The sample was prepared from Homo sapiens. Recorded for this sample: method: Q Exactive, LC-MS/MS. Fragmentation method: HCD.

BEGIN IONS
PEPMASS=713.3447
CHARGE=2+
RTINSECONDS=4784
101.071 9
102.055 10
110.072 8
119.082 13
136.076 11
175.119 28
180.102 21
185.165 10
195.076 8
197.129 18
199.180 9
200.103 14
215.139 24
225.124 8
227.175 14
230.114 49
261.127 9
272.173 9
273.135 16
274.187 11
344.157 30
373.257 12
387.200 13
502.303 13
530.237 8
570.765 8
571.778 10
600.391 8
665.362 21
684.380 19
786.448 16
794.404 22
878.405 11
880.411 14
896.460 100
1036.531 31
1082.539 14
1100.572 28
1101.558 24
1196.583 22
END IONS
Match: TQNWPDAVNQPR
Conf.: 99%
Share of listed intensity explained: 40%; Bonds covered: 6 of 11; Protein: Galactose mutarotase (GALM, Q96C23); Location: 308-319; Species: Homo sapiens; Measured neutral mass: 1424.675 Da; Residues whose order the peaks leave open: T1-Q2, P5-D6, A7-Q10
Matched peaks: 175.119 (y1), 272.173 (y2), 684.380 (y6), 896.460 (y8), 1082.539 (y9), 1196.583 (y10), 230.114 (b2), 344.157 (b3), 530.237 (b4), 101.071 (immonium Q)